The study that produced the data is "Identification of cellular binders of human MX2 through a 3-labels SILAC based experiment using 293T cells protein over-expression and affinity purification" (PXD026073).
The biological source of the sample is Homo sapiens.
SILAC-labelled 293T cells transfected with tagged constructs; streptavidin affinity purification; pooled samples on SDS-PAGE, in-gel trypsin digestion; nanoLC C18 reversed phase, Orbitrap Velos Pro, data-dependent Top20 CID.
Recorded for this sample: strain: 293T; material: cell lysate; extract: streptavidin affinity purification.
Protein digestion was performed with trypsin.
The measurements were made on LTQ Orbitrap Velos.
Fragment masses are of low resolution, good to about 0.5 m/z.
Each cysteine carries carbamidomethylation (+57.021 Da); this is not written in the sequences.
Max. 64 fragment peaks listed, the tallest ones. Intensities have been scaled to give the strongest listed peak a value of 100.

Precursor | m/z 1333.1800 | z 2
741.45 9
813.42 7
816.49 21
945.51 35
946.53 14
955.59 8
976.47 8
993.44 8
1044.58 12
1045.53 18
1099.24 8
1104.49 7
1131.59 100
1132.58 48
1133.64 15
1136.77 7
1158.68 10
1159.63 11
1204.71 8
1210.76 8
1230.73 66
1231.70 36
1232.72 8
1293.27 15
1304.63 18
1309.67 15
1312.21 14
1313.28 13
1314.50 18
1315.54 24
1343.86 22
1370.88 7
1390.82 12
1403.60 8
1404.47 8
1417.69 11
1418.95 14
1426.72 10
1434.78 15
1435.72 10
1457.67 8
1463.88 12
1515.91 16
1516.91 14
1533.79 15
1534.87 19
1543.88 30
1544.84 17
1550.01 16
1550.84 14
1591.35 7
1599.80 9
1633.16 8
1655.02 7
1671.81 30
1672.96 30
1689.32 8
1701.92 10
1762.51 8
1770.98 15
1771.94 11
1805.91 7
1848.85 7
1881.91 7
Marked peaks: y7 816.49, y8 945.51, y9 1044.58, y10 1131.59, y11 1230.73, y12 1343.86, y14 1543.88, y15 1671.81, y16 1770.98, b8 993.44, b12 1434.78, b13 1533.79, b16 1848.85, y15-NH3 1655.02, y17-NH3 1881.91, b8-NH3 976.47, b9-NH3 1104.49, b11-NH3 1304.63, b12-NH3 1417.69, b15-H2O 1701.92, y8 M+1 946.53, y10 M+1 1132.58, y11 M+1 1231.70, b12 M+1 1435.72, y14 M+1 1544.84, y15 M+1 1672.96, y16 M+1 1771.94
Rank 1: YSCQLNQVQSLIVSVESQLAEIR selected as M+1
Confidence in the match: 75%
Could also be: YSCQLNQVQ[Deamidated]SLIVSVESQLAEIR 10%
Measured neutral mass: 2664.345 Da (M+1 peak)